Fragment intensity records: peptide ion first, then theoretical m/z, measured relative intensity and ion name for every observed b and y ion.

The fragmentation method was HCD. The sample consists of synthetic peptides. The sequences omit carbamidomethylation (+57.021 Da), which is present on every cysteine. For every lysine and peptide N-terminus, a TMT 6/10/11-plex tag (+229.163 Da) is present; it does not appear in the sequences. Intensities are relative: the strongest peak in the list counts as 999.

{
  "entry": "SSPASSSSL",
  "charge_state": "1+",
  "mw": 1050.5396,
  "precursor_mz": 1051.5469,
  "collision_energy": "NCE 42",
  "msms": [[317.202, 999, "b1"], [404.234, 859, "b2"], [572.324, 270, "b4"], [659.356, 220, "b5"], [746.388, 80, "b6"], [219.134, 60, "y2"], [501.287, 50, "b3"], [648.320, 30, "y7"], [833.420, 30, "b7"], [132.102, 20, "y1"], [306.166, 20, "y3"]]
}

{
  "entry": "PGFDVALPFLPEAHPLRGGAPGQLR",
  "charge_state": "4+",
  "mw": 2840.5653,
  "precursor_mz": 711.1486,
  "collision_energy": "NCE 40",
  "msms": [[778.426, 999, "y15^2"], [816.445, 899, "b6"], [646.340, 729, "b4"], [957.029, 569, "y18^2"], [745.408, 519, "b5"], [929.529, 360, "b7"], [665.379, 320, "y13^2"], [175.119, 190, "y1"], [834.968, 180, "y16^2"], [561.331, 160, "y11^2"], [908.502, 150, "y17^2"], [729.900, 90, "y14^2"], [755.416, 90, "y8"], [629.860, 80, "y12^2"], [531.313, 60, "b3"], [909.493, 60, "b15^2"], [519.287, 50, "y15^3"], [570.336, 50, "y5"], [1173.651, 50, "b9"], [384.244, 40, "b2"], [698.394, 30, "y7"], [288.203, 20, "y2"], [456.262, 20, "y9^2"], [641.373, 20, "y6"], [1013.571, 20, "y19^2"], [1121.654, 20, "y11"], [790.437, 10, "b21^3"], [809.444, 10, "b22^3"], [1026.582, 10, "b8"]]
}

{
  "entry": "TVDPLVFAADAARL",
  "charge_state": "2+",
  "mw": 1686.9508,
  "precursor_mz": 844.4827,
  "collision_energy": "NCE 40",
  "msms": [[545.304, 999, "y5"], [430.277, 799, "y4"], [1143.661, 709, "b9"], [331.218, 410, "b1"], [755.450, 270, "b5"], [854.518, 220, "b6"], [642.366, 100, "b4"], [834.447, 80, "y8"], [933.515, 60, "y9"], [1258.679, 60, "y12"], [288.203, 50, "y2"], [687.378, 40, "y7"], [1001.587, 40, "b7"], [359.240, 30, "y3"], [616.341, 30, "y6"], [1046.599, 20, "y10"], [1072.624, 20, "b8"], [1357.747, 20, "y13"], [778.935, 10, "b13^2"]]
}